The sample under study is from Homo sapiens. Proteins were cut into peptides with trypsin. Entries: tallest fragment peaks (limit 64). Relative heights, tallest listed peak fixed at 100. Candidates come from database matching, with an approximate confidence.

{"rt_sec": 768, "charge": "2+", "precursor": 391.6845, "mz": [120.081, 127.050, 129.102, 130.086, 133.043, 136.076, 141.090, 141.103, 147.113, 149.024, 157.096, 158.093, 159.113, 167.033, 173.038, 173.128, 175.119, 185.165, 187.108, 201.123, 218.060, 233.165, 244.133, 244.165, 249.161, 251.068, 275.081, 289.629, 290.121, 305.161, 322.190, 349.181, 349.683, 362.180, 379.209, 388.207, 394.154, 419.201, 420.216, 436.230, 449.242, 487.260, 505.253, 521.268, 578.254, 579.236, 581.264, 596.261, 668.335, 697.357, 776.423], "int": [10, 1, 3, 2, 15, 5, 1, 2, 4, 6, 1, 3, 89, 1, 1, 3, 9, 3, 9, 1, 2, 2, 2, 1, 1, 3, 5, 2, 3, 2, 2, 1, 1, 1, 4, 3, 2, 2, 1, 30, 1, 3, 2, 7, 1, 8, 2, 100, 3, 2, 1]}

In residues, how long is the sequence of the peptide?
7 residues long.

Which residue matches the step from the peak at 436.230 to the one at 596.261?
Spacing 160.031 -> cysteine (C) with carbamidomethylation, residue mass 160.031.

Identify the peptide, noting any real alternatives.
SVC[Carbamidomethyl]GGFR [0.99]

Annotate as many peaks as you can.
120.081 [immonium F], 133.043 [immonium C(cam)], 158.093 [y1-NH3], 159.113 [a2], 175.119 [y1], 187.108 [b2], 218.060 [int. C[Carbamidomethyl]G], 275.081 [int. C[Carbamidomethyl]GG], 290.121 [y5-NH3 2+], 305.161 [y2-NH3], 322.190 [y2], 362.180 [y3-NH3], 379.209 [y3], 419.201 [y4-NH3], 436.230 [y4], 579.236 [y5-NH3], 596.261 [y5]